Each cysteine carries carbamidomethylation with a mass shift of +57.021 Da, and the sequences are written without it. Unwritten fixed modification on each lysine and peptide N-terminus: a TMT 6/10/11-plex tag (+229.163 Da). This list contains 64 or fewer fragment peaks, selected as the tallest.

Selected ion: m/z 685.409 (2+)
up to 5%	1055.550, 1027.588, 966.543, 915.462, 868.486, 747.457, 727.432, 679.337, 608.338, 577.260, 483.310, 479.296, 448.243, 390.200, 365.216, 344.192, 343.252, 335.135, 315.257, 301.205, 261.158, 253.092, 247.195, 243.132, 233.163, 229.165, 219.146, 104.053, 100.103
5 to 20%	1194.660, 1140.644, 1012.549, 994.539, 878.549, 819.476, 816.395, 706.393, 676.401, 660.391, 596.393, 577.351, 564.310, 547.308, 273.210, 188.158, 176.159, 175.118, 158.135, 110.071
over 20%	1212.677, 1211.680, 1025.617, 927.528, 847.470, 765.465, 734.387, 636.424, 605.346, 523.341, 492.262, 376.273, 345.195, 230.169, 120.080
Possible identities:
#1 DFLEIFK (55%)
#2 DFLELFK (40%)
Peak identities for the leading candidate: immonium F (120.080), intact tag (230.169), int(FL-CO) (233.163), int(LE) (243.132), int(FL) (261.158), b(1) (345.195), y(1) (376.273), int(FLE) (390.200), b(2) (492.262), y(2) (523.341), a(3) (577.351), b(3) (605.346), y(3) (636.424), prec-H2O 2+ (676.401), a(4) (706.393), b(4) (734.387), y(4)-H2O (747.457), y(4) (765.465), a(5) (819.476), b(5) (847.470), y(5) (878.549), a(6) (966.543), b(6) (994.539), y(6) (1025.617)

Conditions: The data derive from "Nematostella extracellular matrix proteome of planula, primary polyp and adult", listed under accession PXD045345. Source species: Nematostella vectensis. Experimental condition: material: decellularized mesoglea (extracellular matrix). The digesting enzyme was trypsin. Instrument: Q Exactive.